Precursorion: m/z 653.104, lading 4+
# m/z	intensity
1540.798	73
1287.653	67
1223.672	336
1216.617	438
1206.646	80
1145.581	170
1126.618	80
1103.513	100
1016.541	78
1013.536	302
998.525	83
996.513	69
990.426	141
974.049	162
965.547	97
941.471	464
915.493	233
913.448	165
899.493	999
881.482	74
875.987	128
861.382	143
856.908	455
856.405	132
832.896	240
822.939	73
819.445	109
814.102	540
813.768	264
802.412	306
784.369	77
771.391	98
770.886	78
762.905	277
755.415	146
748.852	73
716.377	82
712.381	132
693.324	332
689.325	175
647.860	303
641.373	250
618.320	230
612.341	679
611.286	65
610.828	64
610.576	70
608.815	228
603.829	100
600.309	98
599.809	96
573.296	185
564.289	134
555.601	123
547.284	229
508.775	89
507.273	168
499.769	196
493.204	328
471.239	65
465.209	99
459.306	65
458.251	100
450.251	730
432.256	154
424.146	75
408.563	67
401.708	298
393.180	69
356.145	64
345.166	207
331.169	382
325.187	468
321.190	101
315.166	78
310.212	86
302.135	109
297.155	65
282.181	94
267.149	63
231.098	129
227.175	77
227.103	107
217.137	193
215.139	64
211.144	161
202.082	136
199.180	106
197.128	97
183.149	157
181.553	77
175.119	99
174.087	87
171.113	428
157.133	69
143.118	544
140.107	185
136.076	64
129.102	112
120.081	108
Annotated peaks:
| m/z | ion |
|---|---|
| 432.256 | y3 +REK |
| 899.493 | y7 |
| 450.251 | y7++ |
| 1013.536 | y8 +N |
| 507.273 | y8++ |
| 1126.618 | y9 +L |
| 1223.672 | y10 +P |
| 612.341 | y10++ |
| 408.563 | y10+++ |
| 647.860 | y11++ +A |
| 712.381 | y12++ +E |
| 762.905 | y13++ +T |
| 819.445 | y14++ +L |
| 875.987 | y15++ +L |
| 974.049 | y17++ +PV |
| 813.768 | y21+++ |
| 610.576 | y21++++ |
| 171.113 | b2 +VA |
| 129.102 | y1-H2O |
| 600.309 | y5-NH3 |
| 881.482 | y7-H2O |
| 996.513 | y8-NH3 |
| 1206.646 | y10-NH3 |
| 603.829 | y10-NH3++ |
| 965.547 | y17-NH3++ |
| 143.118 | a2 |
| 282.181 | int. APL |
| 302.135 | int. TEA |
| 310.212 | int. PVL |
| 325.187 | int. PLN |
| 610.828 | y21++++ iso1 |
| 814.102 | y21+++ iso1 |
Proposed sequence: VAPEEHPVLLTEAPLNPK(cam)ANREK
Confidence: moderate, 65%

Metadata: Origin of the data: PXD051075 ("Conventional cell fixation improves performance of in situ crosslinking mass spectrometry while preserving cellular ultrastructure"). Species in the dataset: Escherichia coli and Homo sapiens. Sample details: strain: A549; material: cells; treatment: no fixation; dose: 1 mM labeling reagent; time: 30 min labeling; medium: Ham's F-12K with 10% FBS. The protease used was trypsin. The instrument in this experiment was Orbitrap Eclipse; ions were fragmented by HCD.